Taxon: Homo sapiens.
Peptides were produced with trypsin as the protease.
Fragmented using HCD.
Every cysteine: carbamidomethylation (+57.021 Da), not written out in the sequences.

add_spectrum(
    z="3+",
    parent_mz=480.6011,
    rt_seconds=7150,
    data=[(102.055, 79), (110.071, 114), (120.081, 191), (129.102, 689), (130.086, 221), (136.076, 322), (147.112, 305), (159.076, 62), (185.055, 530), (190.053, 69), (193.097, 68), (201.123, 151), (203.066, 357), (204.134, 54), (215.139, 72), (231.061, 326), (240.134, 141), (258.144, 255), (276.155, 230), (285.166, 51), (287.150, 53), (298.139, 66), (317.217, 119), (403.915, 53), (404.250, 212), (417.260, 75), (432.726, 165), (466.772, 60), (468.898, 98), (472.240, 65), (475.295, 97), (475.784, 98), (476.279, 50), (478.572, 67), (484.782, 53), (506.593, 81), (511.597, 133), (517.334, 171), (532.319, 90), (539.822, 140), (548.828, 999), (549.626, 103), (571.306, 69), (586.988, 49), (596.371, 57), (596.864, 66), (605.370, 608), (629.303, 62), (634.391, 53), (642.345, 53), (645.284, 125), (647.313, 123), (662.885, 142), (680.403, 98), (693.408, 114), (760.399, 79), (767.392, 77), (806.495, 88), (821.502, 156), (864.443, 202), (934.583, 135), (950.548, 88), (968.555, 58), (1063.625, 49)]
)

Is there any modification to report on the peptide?
No reportable modification.

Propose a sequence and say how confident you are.
DDIFRIYIKEK
Posterior probability: 0.99

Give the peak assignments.
y8²⁺ at 548.828; y1-H2O at 129.102; y9²⁺ at 605.370; a2 at 203.066; b2 at 231.061; imm(Y) at 136.076; y1 at 147.112; y2-H2O at 258.144; y2 at 276.155; y1-NH3 at 130.086; y3 at 404.250; imm(F) at 120.081; y4 at 517.334; y10²⁺ at 662.885; y8-H2O²⁺ at 539.822; b5 at 647.313; y5 at 680.403; y7²⁺ at 475.295; b6 at 760.399; imm(E) at 102.055; internal IFR at 417.260; b5-H2O at 629.303; y9-H2O²⁺ at 596.371; y9³⁺ at 403.915